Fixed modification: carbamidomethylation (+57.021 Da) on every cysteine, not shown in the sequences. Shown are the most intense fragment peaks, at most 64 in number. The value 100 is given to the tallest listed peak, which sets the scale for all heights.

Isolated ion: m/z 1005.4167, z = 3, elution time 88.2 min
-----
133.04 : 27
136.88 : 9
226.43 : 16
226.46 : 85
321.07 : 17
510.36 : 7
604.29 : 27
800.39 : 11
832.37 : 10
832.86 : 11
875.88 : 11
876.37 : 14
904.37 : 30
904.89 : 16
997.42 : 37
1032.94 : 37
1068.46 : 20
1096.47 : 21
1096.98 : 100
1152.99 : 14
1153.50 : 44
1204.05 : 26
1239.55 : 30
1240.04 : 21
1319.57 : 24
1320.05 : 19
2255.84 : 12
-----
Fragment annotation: 604.29: y5; 875.88: y14++; 904.37: y15++; 997.42: y16++; 1032.94: y17++; 1068.46: y18++; 1096.98: y19++; 1153.50: y20++; 1204.05: y21++; 1239.55: y22++; 1319.57: y23++; 321.07: int CC; 133.04: C(cam) immonium
Rank 1: SECCATLGAAWGSPCERCELDTACPR - fairly high, 90%
Molecular formula: C119H188N38O44S5
Theoretical neutral mass: 3013.2245 Da
Error: +1.2 ppm
Explained intensity: 62%
Cleavages seen: 11 of 25
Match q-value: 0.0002
Order not fixed by the main ion series: S1-C3, S13-D21, T22-R26

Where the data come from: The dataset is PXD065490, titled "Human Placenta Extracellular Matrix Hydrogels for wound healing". The biological material was derived from Homo sapiens. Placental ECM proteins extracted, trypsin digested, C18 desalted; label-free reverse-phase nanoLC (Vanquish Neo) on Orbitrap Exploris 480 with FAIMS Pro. Protein digestion was performed with trypsin. The instrument used was Orbitrap Exploris 480.